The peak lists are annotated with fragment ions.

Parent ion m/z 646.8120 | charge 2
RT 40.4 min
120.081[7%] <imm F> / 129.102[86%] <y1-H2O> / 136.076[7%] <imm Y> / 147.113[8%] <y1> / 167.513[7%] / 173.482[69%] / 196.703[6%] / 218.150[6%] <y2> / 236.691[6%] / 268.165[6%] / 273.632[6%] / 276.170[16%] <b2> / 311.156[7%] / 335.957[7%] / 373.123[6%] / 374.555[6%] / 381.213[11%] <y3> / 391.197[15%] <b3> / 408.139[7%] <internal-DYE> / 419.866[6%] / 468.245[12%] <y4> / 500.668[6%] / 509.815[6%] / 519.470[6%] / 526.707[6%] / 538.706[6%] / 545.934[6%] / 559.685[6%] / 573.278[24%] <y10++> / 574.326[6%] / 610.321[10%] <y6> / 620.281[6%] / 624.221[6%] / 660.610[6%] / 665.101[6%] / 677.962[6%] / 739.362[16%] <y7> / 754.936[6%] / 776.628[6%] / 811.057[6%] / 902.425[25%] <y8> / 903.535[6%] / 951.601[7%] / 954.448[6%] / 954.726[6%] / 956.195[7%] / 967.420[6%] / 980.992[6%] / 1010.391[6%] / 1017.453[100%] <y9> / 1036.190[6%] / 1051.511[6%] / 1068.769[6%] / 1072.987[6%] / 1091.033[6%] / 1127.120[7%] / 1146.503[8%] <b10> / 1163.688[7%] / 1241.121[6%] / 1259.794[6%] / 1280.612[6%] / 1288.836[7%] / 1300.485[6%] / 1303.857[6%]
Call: FKDYEAASYAK (99%)
Modifications: none | Molecular formula: C60H85N13O19 | Calculated monoisotopic mass: 1291.6085 Da | Share of listed intensity explained: 50% | From protein: Uncharacterized protein (CHLRE_03g207700v5, A8IX41) | Location: 322-332 | Organism: Chlamydomonas reinhardtii | Precursor neutral mass: 1291.609 Da | Residues the ladder does not order: none

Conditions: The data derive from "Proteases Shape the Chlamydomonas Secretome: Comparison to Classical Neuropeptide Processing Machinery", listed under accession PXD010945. The sample was sourced from Chlamydomonas reinhardtii. Soluble secretome of mating Chlamydomonas reinhardtii gametes (plus and minus mixed) was analysed to find proteases and cleaved extracellular matrix proteins such as pherophorins. Proteins were fractionated by SDS-PAGE gel slices and identified by LC-MS/MS. Runs are replicate secretome preparations without a comparison between conditions. Recorded for this sample: material: soluble secretome of mating gametes; extract: SDS-PAGE gel slice, tryptic digest. Digest: trypsin. Precursors were fragmented using HCD; instrument: Orbitrap Fusion.